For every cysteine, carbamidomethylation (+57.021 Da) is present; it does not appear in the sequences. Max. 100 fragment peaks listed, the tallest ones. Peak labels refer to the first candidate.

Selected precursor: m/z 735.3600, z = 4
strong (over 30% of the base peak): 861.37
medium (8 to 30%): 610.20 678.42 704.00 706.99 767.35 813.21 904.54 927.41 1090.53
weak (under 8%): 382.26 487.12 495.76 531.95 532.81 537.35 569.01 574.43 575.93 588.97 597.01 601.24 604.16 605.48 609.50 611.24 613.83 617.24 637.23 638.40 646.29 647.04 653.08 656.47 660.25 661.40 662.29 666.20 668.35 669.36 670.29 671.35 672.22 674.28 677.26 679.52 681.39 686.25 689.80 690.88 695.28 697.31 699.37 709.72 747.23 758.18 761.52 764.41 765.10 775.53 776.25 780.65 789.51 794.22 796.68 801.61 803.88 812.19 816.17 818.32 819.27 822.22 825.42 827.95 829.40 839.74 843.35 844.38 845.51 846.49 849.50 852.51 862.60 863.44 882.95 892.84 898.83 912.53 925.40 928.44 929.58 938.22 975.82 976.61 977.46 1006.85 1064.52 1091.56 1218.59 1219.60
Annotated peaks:
537.35 → y4
668.35 → y5 +M
767.35 → y6 +V
927.41 → y7 +C
1064.52 → y8 +H
678.42 → y17+++
904.54 → y22+++
1090.53 → b9
610.20 → b10++ or y10++
928.44 → y7 13C
1091.56 → b9 13C
Possible peptides:
#1 DIEKEKYALKPMNCPGHCVMFKSR | 99%
Formula: C127H204N36O36S4 | Theoretical neutral mass: 2937.4122 Da | Precursor error: -0.4 ppm | Backbone bonds with an ion: 8 of 23 | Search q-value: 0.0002 | From protein: Threonine--tRNA ligase, cytoplasmic (ths1, P87144) | Location: 368-391 | Neutral mass: 2937.411 Da | Residues the ladder does not order: D1-I2, E3-Y7, A8-L9, K10-G16, F21-R24

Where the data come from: The sample comes from Schizosaccharomyces pombe OY26. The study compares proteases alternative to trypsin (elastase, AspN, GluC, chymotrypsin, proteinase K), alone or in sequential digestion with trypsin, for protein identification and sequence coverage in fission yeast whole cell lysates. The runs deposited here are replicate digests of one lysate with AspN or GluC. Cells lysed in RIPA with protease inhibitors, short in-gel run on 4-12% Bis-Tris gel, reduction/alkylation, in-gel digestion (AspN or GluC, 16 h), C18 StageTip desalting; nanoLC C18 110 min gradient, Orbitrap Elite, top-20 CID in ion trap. The sample: strain: oy26; material: whole cell lysate; extract: in-gel digest with AspN. Enzyme used for proteolysis: Asp-N. Mass spectrometer LTQ Orbitrap Elite, fragmentation CID. Fragment masses are of low resolution, good to about 0.5 m/z.